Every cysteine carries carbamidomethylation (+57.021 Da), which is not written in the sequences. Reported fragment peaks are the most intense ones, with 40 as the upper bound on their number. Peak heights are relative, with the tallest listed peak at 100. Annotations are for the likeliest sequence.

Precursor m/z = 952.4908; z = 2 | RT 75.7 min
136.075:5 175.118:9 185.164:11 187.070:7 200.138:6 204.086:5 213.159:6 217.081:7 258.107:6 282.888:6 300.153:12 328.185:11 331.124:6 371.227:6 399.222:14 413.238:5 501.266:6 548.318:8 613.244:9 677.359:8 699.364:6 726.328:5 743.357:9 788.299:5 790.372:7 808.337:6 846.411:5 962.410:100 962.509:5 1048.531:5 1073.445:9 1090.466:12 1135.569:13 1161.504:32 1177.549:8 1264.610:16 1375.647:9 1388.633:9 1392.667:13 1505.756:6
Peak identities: 548.318 y(4); 677.359 y(5) +E; 1048.531 y(9); 1135.569 y(10) +S; 1264.610 y(11) +E; 1392.667 y(12) +Q; 1505.756 y(13) +L; 846.411 y(15)(2+) +DA; 213.159 b(2) +LV; 328.185 b(3) +D; 399.222 b(4) +A; 1375.647 y(12)-NH3; 185.164 a(2); 371.227 a(4); 300.153 int(DAL)
Match: LVDALQESSANVESWKK - firm
Bonds covered: 9 of 16
From protein: Homer scaffold protein 2 (HOMER2, A0A671Y710)
Taxon: Sparus aurata

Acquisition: Species sampled: Sparus aurata. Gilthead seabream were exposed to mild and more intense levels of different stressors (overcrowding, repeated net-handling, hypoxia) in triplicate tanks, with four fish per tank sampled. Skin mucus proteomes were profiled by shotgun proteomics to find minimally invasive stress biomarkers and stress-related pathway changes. Recorded for this sample: material: skin mucus; treatment: hypoxia. Protein cleavage by trypsin. Spectra were acquired on Q Exactive.